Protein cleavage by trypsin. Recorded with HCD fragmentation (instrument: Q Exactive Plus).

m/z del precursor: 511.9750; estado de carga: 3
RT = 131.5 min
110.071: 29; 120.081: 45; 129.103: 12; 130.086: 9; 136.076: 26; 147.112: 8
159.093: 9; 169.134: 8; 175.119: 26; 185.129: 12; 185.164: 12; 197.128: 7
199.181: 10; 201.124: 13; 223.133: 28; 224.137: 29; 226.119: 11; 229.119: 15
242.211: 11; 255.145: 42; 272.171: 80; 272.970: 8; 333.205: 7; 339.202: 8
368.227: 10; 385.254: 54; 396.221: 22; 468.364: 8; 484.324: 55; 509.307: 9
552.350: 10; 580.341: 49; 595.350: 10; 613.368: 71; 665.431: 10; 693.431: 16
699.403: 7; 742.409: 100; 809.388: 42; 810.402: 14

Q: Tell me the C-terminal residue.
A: Residue: arginine (R).

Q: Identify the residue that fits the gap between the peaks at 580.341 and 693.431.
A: The spacing comes out at 113.090. That corresponds to leucine or isoleucine (L/I), residue mass 113.084.

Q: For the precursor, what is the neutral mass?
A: The neutral mass is 1532.903 Da, from (m/z − 1.00728) × 3.

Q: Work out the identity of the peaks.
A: 175.119 = y(1) | 272.171 = y(2) | 385.254 = y(3) | 484.324 = y(4) | 613.368 = y(5) | 742.409 = y(6) | 396.221 = b(4) | 509.307 = b(5) | 580.341 = b(6) | 693.431 = b(7) | 368.227 = y(3)-17 | 595.350 = y(5)-18 | 255.145 = a(3) | 552.350 = a(6) | 665.431 = a(7) | 185.129 = int LA | 201.124 = int VE-28 | 226.119 = int PQ | 229.119 = int VE | 339.202 = int PQL

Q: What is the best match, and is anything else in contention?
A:
1) GPQLLALVEEVLPR: 0.99